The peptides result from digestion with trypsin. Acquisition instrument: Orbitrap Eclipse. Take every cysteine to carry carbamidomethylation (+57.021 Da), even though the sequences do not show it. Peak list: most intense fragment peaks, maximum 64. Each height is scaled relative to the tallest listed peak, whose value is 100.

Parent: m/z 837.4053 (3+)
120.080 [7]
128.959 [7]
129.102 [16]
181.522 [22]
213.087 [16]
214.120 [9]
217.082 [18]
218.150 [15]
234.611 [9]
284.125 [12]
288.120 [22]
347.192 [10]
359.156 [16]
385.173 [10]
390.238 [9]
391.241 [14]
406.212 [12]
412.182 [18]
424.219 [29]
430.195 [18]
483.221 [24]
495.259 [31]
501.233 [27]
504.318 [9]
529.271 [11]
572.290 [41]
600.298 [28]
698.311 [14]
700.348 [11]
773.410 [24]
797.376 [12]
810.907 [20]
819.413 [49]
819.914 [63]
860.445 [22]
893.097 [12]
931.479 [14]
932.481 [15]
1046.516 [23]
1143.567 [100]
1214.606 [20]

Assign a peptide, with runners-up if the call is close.
* SEAAAAVASDPPTQAPDASGAQAVEAK: high, 99%

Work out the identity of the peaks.
1143.567: y12, 819.914: y17 2+ isotope, 819.413: y17 2+, 572.290: y12 2+, 495.259: PPTQA internal, 424.219: PPTQ internal, 600.298: b7, 501.233: b6, 773.410: y8, 483.221: b6-H2O, 1046.516: y11, 288.120: b3, 860.445: y9, 1214.606: y13, 810.907: y17-NH3 2+, 217.082: b2, 430.195: b5, 412.182: b5-H2O, 129.102: y1-H2O, 359.156: b4, 213.087: DP internal, 218.150: y2, 932.481: y10 isotope, 931.479: y10, 284.125: APD internal, 347.192: y3, 214.120: AAA internal

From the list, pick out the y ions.
y2, y3, y8, y9, y10, y11, y12, y13 and y17.